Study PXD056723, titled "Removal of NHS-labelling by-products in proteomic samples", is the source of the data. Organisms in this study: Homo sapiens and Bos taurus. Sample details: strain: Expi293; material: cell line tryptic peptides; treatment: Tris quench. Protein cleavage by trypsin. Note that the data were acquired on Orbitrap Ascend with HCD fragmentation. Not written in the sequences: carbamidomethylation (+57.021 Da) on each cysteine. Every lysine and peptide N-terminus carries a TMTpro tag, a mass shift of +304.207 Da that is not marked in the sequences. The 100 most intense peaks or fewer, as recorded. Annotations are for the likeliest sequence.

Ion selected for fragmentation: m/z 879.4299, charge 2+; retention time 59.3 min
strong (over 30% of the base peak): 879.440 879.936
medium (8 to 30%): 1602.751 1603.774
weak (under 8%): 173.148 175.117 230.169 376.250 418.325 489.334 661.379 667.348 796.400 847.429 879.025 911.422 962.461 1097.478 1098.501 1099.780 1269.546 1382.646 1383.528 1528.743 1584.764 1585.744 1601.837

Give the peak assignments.
175.117 → y1 +R
667.348 → y5
796.400 → y6 +E
911.422 → y7 +D
1097.478 → y9 +GE
1269.546 → y11 +GD
1382.646 → y12 +I
376.250 → b1 +A
489.334 → b2 +I
661.379 → b4 +GD
847.429 → b6 +GE
962.461 → b7 +D

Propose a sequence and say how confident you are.
AIGDGEDEMLFTR, confident, 99%

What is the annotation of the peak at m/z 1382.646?
Ion: y12. m/z: 1382.646. Corresponds to the last 12 residues (IGDGEDEMLFTR), charge 1+.